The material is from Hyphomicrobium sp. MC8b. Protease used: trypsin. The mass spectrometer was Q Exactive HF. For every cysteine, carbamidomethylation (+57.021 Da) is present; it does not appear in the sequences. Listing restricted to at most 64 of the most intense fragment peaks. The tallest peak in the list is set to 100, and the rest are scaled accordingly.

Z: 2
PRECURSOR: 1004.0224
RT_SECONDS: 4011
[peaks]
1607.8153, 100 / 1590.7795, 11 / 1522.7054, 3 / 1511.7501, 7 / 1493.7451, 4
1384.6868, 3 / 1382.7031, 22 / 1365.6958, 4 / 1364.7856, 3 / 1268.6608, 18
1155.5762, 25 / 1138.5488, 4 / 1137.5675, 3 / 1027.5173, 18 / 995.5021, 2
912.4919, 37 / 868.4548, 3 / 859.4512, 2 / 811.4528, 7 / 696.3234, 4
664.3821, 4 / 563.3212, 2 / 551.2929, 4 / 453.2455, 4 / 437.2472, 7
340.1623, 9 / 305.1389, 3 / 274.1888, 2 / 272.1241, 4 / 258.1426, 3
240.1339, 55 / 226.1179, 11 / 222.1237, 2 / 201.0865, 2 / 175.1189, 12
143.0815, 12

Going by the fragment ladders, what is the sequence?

In neutral form, the 2+ precursor at m/z 1004.0224 has a mass of 2006.030 Da.

y ladder, read from the C-terminal end, beginning with water plus a proton (19.018):
y1 175.1189: +156.1011 = R
y2 274.1888: +99.0699 = V
y3 437.2472: +163.0584 = Y
y4 551.2929: +114.0457 = N
y5 664.3821: +113.0892 = L/I
y6 811.4528: +147.0707 = F
y7 912.4919: +101.0391 = T
y8 1027.5173: +115.0254 = D
y9 1155.5762: +128.0589 = Q
y10 1268.6608: +113.0846 = L/I
y11 1382.7031: +114.0423 = N
y13 1607.8153: +225.1122 = a gap that fits P + Q (order open)
Subtract the last y ion from the whole peptide (MH+): 399.22 = a gap, not read here

The b series is read from the N-terminus and starts from a proton (1.007):
b2 143.0815: +142.0742 = tentatively A + A
b3 272.1241: +129.0426 = E

The complement of y 1607.8153 lies 128.11 from b 272.1241: K

Combined: (142.0742 Da)EK(225.1122 Da)NLQDTFLNYVR. These steps give only the mass of each gap. L stands for leucine or isoleucine, which have the same mass.

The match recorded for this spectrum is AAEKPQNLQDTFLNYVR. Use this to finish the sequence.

142.0742: AA, 142.074 by calculation
225.1122: PQ, 225.111 by calculation
Peptide mass: 2006.022 Da (calculated).

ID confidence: 0.99
Assigned peaks: b2 (143.08), y1 (175.12), int(AE) (201.09), int(PQ) (226.12), int(EK-H2O) (240.13), int(EK) (258.14), b3 (272.12), y2 (274.19), int(PQN) (340.16), y3 (437.25), int(PQNL) (453.25), y4 (551.29), y5 (664.38), y6 (811.45), y14-H2O²⁺ (859.45), y14²⁺ (868.45), y7 (912.49), p-NH3²⁺ (995.50), y8 (1027.52), y9-H2O (1137.57), y9-NH3 (1138.55), y9 (1155.58), y10 (1268.66), y11 (1382.70), y12-NH3 (1493.75), y13-NH3 (1590.78), y13 (1607.82)